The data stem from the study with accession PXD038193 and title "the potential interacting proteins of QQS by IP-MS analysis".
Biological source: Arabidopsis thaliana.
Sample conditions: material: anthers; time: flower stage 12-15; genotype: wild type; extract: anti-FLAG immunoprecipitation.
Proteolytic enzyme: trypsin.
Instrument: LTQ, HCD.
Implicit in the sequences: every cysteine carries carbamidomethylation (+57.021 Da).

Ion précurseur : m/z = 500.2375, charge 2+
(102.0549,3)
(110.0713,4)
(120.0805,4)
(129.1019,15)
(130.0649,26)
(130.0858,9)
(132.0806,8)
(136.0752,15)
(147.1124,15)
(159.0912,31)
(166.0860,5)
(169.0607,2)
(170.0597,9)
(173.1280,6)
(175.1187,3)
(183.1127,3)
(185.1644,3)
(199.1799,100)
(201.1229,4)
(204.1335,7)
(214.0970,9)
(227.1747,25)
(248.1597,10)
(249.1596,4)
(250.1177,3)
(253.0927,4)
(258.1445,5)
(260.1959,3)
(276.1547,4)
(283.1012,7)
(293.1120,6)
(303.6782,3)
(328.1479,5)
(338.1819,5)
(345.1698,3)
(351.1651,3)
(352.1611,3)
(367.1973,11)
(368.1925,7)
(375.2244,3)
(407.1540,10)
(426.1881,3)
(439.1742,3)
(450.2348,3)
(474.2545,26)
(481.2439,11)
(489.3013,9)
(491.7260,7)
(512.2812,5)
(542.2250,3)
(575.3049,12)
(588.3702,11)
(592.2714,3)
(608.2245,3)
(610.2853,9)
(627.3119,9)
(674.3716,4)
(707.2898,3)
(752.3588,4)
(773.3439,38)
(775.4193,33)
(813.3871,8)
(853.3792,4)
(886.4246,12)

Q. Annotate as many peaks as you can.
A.
mz,ion
147.11,y1
276.15,y2
375.22,y3
512.28,y4
627.31,y5
813.39,y6
129.10,y1-H2O
130.09,y1-NH3
258.14,y2-H2O
610.29,y5-NH3
345.17,a2
491.73,precursor-NH3++
102.05,imm(E)
110.07,imm(H)
159.09,imm(W)

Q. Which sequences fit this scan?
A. WWDHVEK
How sure: very strong
Alternative assignments: none close

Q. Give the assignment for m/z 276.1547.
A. For m/z 276.1547, the assignment is y2: the last 2 residues (EK), charge 1+.